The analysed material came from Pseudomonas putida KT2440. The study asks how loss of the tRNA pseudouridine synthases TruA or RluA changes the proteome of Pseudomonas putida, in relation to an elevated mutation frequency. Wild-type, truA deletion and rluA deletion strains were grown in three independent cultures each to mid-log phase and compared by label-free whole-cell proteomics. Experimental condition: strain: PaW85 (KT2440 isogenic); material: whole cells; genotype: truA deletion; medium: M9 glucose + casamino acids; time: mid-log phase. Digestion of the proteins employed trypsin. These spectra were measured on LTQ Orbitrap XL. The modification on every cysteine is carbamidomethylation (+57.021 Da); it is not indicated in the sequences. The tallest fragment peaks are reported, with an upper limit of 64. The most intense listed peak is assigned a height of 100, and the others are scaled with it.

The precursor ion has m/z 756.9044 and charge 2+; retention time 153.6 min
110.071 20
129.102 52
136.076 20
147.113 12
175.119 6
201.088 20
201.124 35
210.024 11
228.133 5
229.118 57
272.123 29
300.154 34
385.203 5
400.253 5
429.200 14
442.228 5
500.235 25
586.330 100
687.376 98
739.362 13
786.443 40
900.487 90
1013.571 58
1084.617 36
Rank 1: DLAEALNVTPGTVGR
Certainty: confident
Elemental formula: C64H109N19O23
Theoretical neutral mass: 1511.7944 Da
Precursor mass error: -0.1 ppm
Bond coverage: 9 of 14
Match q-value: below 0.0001
From protein: Transcriptional regulator, GntR family (PP_0486, Q88QK4)
Protein positions: 55-69
Protein's organism: Pseudomonas putida
Measured neutral mass: 1511.794 Da
Labelled peaks: 175.119 = y(1), 201.088 = internal AE, 201.124 = a(2), 228.133 = internal LN, 229.118 = b(2), 272.123 = internal AEA, 300.154 = b(3), 429.200 = b(4), 442.228 = y(9)-NH3++, 500.235 = b(5), 586.330 = y(6), 687.376 = y(7), 786.443 = y(8), 900.487 = y(9), 1013.571 = y(10), 1084.617 = y(11)